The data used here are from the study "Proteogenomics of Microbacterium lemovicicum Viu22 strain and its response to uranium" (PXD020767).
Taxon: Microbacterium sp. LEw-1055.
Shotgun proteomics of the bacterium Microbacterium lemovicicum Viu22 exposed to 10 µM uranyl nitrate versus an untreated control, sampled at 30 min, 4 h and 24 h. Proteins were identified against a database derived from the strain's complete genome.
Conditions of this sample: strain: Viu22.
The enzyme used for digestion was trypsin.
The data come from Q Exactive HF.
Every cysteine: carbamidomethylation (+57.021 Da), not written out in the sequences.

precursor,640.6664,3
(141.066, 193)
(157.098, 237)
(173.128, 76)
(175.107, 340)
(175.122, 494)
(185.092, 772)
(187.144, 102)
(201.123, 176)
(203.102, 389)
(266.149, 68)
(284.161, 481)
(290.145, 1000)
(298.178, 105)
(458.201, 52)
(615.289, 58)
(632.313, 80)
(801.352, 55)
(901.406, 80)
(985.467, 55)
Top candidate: TTVTTLLGMALADARDDR, tentative
Neutral mass: 1918.977 Da
Fragment matches:
175.122 → y(1)
290.145 → y(2)
632.313 → y(5)
203.102 → b(2)
615.289 → y(5)-NH3
801.352 → y(7)-NH3
985.467 → y(9)-NH3
185.092 → b(2)-H2O
284.161 → b(3)-H2O
175.107 → a(2)
173.128 → internal TV-CO
201.123 → internal TV
458.201 → internal DARD